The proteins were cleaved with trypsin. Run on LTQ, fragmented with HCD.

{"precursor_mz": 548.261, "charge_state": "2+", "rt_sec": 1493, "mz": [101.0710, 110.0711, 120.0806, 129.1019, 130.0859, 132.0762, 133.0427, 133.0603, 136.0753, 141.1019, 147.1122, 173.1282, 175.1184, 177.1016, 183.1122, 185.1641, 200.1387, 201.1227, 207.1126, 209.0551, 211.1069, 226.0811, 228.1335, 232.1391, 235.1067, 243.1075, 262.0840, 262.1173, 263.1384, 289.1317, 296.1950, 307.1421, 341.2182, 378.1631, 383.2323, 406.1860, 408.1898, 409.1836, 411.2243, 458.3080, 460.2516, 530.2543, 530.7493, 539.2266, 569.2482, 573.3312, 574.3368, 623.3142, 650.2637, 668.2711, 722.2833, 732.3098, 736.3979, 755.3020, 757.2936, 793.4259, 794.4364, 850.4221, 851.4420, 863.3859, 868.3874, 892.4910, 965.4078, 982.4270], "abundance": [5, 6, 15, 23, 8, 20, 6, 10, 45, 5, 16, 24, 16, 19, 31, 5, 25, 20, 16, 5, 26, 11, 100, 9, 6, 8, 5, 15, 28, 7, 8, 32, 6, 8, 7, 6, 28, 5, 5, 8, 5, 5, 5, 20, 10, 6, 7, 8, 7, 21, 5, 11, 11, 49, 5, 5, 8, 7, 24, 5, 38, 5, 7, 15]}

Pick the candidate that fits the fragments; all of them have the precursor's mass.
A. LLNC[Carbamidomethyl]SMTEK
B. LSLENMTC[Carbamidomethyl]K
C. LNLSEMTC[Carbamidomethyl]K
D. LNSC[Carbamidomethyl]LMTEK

C.

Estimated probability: 99%
Interpreted peaks:
y(1)	147.11
y(2)	307.14
y(3)	408.19
y(4)	539.23
y(5)	668.27
y(6)	755.30
y(7)	868.39
y(8)	982.43
b(2)	228.13
b(3)	341.22
y(1)-H2O	129.10
y(1)-NH3	130.09
y(2)-H2O	289.13
y(5)-H2O	650.26
y(8)-NH3	965.41
b(2)-NH3	211.11
b(4)-NH3	411.22
a(2)	200.14
internal LS-CO	173.13
internal LS-H2O	183.11
internal LS	201.12
internal TC[Carbamidomethyl]	262.08
immonium C(cam)	133.04